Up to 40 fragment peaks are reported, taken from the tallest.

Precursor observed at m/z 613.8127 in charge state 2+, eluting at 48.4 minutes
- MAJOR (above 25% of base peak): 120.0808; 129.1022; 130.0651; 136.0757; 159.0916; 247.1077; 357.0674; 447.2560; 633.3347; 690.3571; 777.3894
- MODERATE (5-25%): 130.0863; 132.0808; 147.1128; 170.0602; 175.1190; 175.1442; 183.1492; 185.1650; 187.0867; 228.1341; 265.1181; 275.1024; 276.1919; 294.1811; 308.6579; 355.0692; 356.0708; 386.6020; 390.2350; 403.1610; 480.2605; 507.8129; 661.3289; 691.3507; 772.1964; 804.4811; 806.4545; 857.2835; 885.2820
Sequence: EYQVQVWFK (99%)
PTMs: none
Theoretical neutral mass: 1225.6132 Da
Share of listed intensity explained: 37%
Backbone bonds with an ion: 4 of 8
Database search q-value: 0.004
Protein match: Tetra-peptide repeat homeobox-like protein (TPRXL, Q17RH7)
Protein positions: 61-69
Protein's organism: Homo sapiens
Neutral mass: 1225.611 Da
Order taken from the database: E1-Q3, V4-V6
Assignments:
147.11  y1+
294.18  y2+
480.26  y3+
806.45  y6+
129.10  y1-H2O+
130.09  y1-NH3+
690.36  y5-NH3+
275.10  b2-H2O+
403.16  b3-H2O+
265.12  a2+
120.08  imm(F)
136.08  imm(Y)
159.09  imm(W)

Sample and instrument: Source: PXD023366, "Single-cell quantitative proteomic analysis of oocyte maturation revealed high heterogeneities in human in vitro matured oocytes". The origin of the sample is Homo sapiens. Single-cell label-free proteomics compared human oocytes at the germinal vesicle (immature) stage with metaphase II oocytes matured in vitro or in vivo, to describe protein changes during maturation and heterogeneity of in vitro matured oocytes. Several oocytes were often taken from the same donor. Conditions of this sample: material: oocyte (single cell); time: metaphase II; treatment: in vivo maturation. Protease: trypsin. MS instrument: Q Exactive HF | fragmentation: HCD.